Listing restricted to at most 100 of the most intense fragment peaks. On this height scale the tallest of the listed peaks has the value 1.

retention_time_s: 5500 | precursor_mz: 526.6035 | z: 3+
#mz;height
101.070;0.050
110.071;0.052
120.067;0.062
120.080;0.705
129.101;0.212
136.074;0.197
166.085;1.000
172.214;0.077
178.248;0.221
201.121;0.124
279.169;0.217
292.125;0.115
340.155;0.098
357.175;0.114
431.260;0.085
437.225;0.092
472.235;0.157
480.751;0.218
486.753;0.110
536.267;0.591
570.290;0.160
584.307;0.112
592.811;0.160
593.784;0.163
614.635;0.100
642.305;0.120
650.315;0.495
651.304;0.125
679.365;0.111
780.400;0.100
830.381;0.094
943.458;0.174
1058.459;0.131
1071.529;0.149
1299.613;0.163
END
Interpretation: LKDNHATYQLDLF
How sure: 0.99
Could also be: -
Formula: C72H108N18O22 | Calculated mass: 1576.7886 Da | Precursor mass error: +0.1 ppm | Matched intensity: 65% | Cleavages seen: 7 of 12 | Measured neutral mass: 1576.789 Da | Cleavage: one end was not made by the enzyme
Labelled peaks:
mz,ion
101.070,imm. Q
110.071,imm. H
120.080,imm. F
136.074,imm. Y
166.085,y1
279.169,y2
357.175,QLD internal
472.235,b8^2
536.267,b9^2
592.811,b10^2
650.315,b11^2
679.365,b6
780.400,b7
943.458,b8
1071.529,b9
1299.613,b11

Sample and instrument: Sample conditions: organism: Saccharomyces cerevisiae. Proteins were cut into peptides with trypsin. Fragmentation was done with HCD.